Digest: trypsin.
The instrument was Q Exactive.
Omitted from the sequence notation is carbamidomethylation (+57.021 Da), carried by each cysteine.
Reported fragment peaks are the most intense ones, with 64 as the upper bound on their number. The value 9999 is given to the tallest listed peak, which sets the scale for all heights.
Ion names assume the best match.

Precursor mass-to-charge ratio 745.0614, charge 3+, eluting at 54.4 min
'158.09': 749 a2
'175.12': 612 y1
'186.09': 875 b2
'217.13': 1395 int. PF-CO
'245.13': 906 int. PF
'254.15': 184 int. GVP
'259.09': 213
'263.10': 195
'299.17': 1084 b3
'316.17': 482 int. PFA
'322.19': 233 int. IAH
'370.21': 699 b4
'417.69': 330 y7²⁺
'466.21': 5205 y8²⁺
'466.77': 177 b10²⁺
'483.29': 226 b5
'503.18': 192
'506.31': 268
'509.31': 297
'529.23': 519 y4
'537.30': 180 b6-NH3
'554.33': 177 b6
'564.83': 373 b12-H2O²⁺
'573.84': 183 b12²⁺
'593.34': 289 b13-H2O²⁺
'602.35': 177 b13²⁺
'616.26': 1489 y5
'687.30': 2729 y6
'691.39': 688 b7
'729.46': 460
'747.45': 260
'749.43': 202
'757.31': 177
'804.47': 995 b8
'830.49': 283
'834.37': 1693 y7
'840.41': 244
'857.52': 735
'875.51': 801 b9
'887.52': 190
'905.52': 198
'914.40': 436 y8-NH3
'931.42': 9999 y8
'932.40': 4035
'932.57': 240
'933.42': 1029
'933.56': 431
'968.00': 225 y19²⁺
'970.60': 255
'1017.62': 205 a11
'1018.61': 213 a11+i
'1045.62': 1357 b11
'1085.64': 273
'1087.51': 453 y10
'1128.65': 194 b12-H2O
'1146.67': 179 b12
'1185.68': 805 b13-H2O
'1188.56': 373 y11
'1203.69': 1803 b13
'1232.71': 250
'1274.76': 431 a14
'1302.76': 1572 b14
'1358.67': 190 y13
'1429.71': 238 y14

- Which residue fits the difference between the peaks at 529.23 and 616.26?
  The gap amounts to 87.03; the matching residue is serine (S) at residue mass 87.03.

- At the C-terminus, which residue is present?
  R, that is, arginine.

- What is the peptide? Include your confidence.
  NALAIAHIAGITGVPFASGCHR (confidence 0.99)